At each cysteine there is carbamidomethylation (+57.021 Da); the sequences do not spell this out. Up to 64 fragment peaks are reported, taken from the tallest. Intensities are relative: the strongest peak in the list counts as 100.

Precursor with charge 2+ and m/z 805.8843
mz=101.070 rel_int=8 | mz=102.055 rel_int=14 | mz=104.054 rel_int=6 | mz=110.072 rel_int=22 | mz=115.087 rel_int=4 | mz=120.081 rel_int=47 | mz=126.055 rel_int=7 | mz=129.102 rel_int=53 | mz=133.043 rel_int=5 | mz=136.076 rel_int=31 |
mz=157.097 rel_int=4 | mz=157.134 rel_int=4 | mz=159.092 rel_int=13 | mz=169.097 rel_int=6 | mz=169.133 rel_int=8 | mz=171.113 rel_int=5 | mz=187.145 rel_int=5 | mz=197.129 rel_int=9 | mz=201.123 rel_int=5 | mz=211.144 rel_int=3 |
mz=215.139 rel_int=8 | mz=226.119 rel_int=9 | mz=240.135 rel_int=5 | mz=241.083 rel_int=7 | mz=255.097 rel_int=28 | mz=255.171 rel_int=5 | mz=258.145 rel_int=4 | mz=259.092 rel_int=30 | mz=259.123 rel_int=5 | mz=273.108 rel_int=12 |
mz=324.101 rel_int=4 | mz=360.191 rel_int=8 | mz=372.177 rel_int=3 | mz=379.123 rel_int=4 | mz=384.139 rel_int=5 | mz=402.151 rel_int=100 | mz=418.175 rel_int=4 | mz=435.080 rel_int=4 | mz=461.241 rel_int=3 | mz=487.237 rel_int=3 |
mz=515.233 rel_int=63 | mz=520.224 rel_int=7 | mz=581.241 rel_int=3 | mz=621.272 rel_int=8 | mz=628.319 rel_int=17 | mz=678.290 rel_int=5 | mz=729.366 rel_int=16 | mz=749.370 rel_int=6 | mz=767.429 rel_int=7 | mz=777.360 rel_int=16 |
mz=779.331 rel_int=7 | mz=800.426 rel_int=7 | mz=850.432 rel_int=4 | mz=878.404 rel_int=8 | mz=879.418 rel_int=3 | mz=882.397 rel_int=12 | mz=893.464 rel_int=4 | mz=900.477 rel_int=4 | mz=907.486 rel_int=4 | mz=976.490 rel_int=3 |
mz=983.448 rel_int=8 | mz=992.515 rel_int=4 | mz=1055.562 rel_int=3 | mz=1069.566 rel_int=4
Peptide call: [Acetyl]-TEELITPVYCTGVS
Certainty: 90%
Formula: C70H111N15O26S
Calculated monoisotopic mass: 1609.7545 Da
Matched intensity: 67%
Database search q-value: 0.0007
Protein: Calpain-1 catalytic subunit (Capn1, O35350)
Species: Mus musculus
Observed mass: 1609.754 Da
Peaks accounted for: 102.055 Imm-E, 129.102 int(GV-CO), 133.043 Imm-C(cam), 136.076 Imm-Y, 157.097 int(GV), 169.133 int(PV-CO), 187.145 int(IT-CO), 197.129 int(PV), 215.139 int(IT), 240.135 int(TGV-H2O), 241.083 int(EE-H2O), 255.097 b2-H2O, 258.145 int(TGV), 259.092 int(EE), 273.108 b2, 324.101 int(YC), 360.191 int(PVY), 372.177 int(EEL), 384.139 b3-H2O, 402.151 b3, 418.175 int(CTGV), 461.241 int(TPVY), 487.237 a4, 515.233 b4, 520.224 int(PVYC), 621.272 int(PVYCT), 628.319 b5, 678.290 int(PVYCTG), 729.366 b6, 882.397 y8, 983.448 y9

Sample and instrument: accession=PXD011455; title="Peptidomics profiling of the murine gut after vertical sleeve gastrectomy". Organism(s): Mus musculus. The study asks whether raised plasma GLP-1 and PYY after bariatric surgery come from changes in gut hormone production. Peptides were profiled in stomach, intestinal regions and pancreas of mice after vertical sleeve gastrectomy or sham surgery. The sample: extract: 80% acetonitrile supernatant, HLB solid phase extraction, reduced and alkylated peptides. Keep in mind that nobody digested this sample with a protease before measuring it. MS used: Q Exactive.